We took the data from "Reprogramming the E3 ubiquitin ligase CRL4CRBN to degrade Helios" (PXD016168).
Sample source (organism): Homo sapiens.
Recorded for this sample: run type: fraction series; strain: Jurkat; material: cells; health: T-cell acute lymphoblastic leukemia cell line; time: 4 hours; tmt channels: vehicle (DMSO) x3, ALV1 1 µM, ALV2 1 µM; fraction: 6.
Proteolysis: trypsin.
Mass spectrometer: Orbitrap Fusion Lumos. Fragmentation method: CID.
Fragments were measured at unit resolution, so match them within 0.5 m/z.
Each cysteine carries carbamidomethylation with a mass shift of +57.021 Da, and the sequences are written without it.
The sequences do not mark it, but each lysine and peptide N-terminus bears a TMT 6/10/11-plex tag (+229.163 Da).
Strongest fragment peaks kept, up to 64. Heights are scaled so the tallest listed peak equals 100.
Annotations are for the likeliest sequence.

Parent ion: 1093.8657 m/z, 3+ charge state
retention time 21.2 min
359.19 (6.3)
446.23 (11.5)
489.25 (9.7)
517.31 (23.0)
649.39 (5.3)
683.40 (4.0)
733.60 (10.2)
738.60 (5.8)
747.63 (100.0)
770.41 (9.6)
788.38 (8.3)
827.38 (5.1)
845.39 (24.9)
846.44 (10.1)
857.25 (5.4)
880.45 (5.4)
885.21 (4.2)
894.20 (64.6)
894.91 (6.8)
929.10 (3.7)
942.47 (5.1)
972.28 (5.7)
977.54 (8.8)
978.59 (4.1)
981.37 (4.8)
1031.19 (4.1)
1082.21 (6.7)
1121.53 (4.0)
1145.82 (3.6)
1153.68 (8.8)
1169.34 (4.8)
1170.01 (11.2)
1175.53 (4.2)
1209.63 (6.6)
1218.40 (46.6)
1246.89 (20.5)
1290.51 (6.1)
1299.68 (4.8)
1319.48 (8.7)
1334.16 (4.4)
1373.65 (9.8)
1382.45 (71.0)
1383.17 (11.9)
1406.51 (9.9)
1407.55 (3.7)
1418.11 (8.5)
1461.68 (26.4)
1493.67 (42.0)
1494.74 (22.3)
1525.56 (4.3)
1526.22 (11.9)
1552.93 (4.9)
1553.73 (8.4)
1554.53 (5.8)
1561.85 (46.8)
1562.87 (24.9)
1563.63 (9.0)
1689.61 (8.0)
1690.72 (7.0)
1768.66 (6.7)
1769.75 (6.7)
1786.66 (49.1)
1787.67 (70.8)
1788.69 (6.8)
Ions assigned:
  857.25 y_8
  1031.19 y_10 +SS
  1175.53 y_12 +GS
  1319.48 y_14 +GS
  1406.51 y_15 +S
  1689.61 y_18 +PVS
  1786.66 y_19 +P
  1170.01 y_22(2+) +PPK
  1218.40 y_23(2+) +P
  1382.45 y_27(2+)
  1418.11 y_28(2+) +A
  1461.68 y_29(2+) +S
  359.19 b_1 +E
  446.23 b_2 +S
  517.31 b_3 +A
  788.38 b_6 +PSS
  942.47 b_8 +GP
  981.37 b_16(2+)
  1553.73 b_29(2+)
  1768.66 y_19-H2O
  827.38 b_7-H2O
  489.25 a_3
  747.63 y_16(2+) or b_11(2+)
  770.41 y_7 or b_6-H2O
  845.39 b_7 or y_18(2+)
  894.20 y_19(2+) or b_14(2+)
  1246.89 y_24(2+) or b_23-H2O(2+)
  1373.65 y_27-NH3(2+) or y_27-H2O(2+)
  1493.67 y_16 or b_11
  1407.55 y_15 isotope
  1690.72 y_18 isotope
Best match: ESAPSSGPPPKPPVSSGSGSSSSSSSCSSR
How sure: 99%
Runners-up: none
PTMs: only the fixed ones | Formula: C127[13C]8H221N37[15N]2O53S | Calculated mass: 3278.5727 Da | Precursor mass error: +0.8 ppm | Matched intensity: 64% | Bonds covered: 14 of 29 | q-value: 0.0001 | Protein's organism: Homo sapiens | Stretches of unproven order: P4-S6, P9-K11, P13-S15, G17-S18, G19-S20, S23-S29